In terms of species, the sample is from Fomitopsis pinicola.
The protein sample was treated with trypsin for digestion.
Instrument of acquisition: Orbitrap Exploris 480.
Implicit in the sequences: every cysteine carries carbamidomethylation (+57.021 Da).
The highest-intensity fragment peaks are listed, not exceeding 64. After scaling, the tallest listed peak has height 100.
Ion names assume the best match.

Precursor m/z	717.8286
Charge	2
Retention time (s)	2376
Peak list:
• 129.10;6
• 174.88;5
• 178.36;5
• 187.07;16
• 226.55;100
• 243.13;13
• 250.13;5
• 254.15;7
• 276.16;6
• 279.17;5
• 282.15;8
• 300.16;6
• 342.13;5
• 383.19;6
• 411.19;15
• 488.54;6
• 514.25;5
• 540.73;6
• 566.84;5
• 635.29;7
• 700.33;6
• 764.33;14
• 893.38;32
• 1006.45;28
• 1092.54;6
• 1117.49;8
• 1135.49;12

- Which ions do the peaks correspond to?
    129.10 y1-H2O
  187.07 b2
  243.13 LE internal
  276.16 y2
  282.15 b3-H2O
  300.16 b3
  411.19 b4-H2O
  635.29 y5
  764.33 y6
  893.38 y7
  1006.45 y8
  1117.49 y9-H2O
  1135.49 y9

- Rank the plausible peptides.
  EGLELEETEEEK, probability 0.99

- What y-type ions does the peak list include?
  y2, y5, y6, y7, y8 and y9.

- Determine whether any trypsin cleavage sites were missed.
  Zero missed sites.

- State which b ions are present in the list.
  b2 and b3.

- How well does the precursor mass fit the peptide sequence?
  Calculation gives m/z 717.8278, hence an error of +1.2 ppm.